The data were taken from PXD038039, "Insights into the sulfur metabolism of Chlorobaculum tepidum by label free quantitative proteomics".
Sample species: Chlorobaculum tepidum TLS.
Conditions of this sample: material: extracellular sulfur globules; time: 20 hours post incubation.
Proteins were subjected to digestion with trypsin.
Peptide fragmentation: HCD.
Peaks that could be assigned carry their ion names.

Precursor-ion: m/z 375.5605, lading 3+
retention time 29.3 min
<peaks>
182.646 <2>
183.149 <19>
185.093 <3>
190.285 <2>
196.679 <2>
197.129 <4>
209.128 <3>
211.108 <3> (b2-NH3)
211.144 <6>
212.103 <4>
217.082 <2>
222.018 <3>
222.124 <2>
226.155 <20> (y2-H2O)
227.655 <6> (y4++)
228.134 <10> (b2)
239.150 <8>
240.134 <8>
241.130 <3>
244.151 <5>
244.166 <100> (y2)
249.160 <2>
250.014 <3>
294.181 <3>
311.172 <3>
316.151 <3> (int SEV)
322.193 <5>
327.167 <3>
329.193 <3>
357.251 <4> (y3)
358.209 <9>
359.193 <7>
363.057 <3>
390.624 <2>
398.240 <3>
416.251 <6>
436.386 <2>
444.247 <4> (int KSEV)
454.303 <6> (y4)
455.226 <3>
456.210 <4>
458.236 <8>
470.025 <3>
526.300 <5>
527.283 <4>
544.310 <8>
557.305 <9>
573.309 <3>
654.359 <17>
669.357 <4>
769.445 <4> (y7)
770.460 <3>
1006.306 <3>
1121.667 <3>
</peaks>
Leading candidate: VQKSEVPIPK
Match confidence: 0.99
Other possibilities: none
PTMs: none
Monoisotopic mass: 1123.6601 Da
Mass error: -0.4 ppm
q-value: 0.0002
Source protein: Heterodisulfide reductase, subunit A/hydrogenase, delta subunit, putative (CT0867, Q8KE25)
Location: 127-136
Protein's organism: Chlorobaculum tepidum
Precursor neutral mass: 1123.660 Da
Order not fixed by the main ion series: V1-Q2, S4-V6, P9-K10